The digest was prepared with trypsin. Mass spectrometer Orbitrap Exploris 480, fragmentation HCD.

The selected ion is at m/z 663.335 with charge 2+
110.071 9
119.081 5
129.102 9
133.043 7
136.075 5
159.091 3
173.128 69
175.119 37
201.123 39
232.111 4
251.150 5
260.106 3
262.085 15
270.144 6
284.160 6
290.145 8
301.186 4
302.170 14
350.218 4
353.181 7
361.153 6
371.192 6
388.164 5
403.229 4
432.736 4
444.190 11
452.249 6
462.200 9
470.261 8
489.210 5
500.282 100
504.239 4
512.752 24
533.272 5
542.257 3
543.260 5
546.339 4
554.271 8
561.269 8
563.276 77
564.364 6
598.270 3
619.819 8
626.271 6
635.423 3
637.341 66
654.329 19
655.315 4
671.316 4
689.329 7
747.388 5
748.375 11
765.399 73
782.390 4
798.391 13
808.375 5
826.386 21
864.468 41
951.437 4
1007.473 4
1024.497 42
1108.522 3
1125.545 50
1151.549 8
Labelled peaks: 175.119 = y1, 290.145 = y2, 403.229 = y3, 500.282 = y4, 637.341 = y5, 765.399 = y6, 864.468 = y7, 432.736 = y7(2+), 1024.497 = y8, 512.752 = y8(2+), 1125.545 = y9, 563.276 = y9(2+), 619.819 = y10(2+), 201.123 = b2, 302.170 = b3, 462.200 = b4, 561.269 = b5, 689.329 = b6, 826.386 = b7, 1151.549 = b10, 747.388 = y6-18, 748.375 = y6-17, 1007.473 = y8-17, 504.239 = y8-17(2+), 1108.522 = y9-17, 554.271 = y9-18(2+), 284.160 = b3-18, 444.190 = b4-18, 543.260 = b5-18, 671.316 = b6-18, 808.375 = b7-18, 173.128 = a2, 533.272 = a5, 798.391 = a7, 654.329 = prec-18(2+), 232.111 = int. C(+57.02)V-28, 260.106 = int. C(+57.02)V, 262.085 = int. TC(+57.02), 361.153 = int. TC(+57.02)V, 388.164 = int. C(+57.02)VQ, 489.210 = int. TC(+57.02)VQ, 110.071 = immonium H, 133.043 = immonium C(cam)
Suggested sequence: SLTC(+57.02)VQHPLDR
Est. probability: 99%
PTMs: carbamidomethylation on C4 | Formula: C55H92N18O18S | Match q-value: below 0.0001 | Observed mass: 1324.655 Da